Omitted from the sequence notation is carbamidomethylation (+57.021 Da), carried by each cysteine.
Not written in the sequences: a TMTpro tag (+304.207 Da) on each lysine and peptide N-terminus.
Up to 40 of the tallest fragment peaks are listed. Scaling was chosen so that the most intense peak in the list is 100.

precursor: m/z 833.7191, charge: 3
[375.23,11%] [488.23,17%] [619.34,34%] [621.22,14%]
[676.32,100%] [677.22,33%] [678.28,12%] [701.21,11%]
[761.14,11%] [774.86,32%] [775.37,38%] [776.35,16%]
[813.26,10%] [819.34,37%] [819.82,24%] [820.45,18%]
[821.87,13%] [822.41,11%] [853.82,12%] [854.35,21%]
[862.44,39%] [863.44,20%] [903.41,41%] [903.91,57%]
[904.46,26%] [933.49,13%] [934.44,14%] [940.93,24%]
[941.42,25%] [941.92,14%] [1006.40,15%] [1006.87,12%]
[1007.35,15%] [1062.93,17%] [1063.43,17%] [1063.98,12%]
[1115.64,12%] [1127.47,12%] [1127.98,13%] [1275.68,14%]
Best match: NQASCGSCYSFASVGMLEAR, 90%
Measured neutral mass: 2498.135 Da | Order taken from the database: N1-F11, A19-R20
Explained peaks:
[375.23,11%](y3) [488.23,17%](y4) [619.34,34%](y5) [621.22,14%](?)
[676.32,100%](y6) [677.22,33%](y6 isotope) [678.28,12%](?) [701.21,11%](?)
[761.14,11%](?) [774.86,32%](b11-H2O 2+) [775.37,38%](y7) [776.35,16%](y7 isotope)
[813.26,10%](?) [819.34,37%](b12 2+) [819.82,24%](?) [820.45,18%](?)
[821.87,13%](?) [822.41,11%](?) [853.82,12%](b13-H2O 2+) [854.35,21%](?)
[862.44,39%](y8) [863.44,20%](y8 isotope) [903.41,41%](b14-H2O 2+) [903.91,57%](?)
[904.46,26%](?) [933.49,13%](y9) [934.44,14%](?) [940.93,24%](b15 2+)
[941.42,25%](?) [941.92,14%](?) [1006.40,15%](b16 2+) [1006.87,12%](?)
[1007.35,15%](?) [1062.93,17%](b17 2+) [1063.43,17%](?) [1063.98,12%](?)
[1115.64,12%](?) [1127.47,12%](?) [1127.98,13%](b18 2+) [1275.68,14%](?)

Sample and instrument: The sample is from Macaca mulatta. Experimental condition: run type: fraction series; material: seminal fluid; mixed conditions: pre-THC, moderate THC, heavy THC and post-discontinuation samples plus pooled reference. enzyme=trypsin. Instrument = Orbitrap Fusion. Fragments were measured at unit resolution, so match them within 0.5 m/z.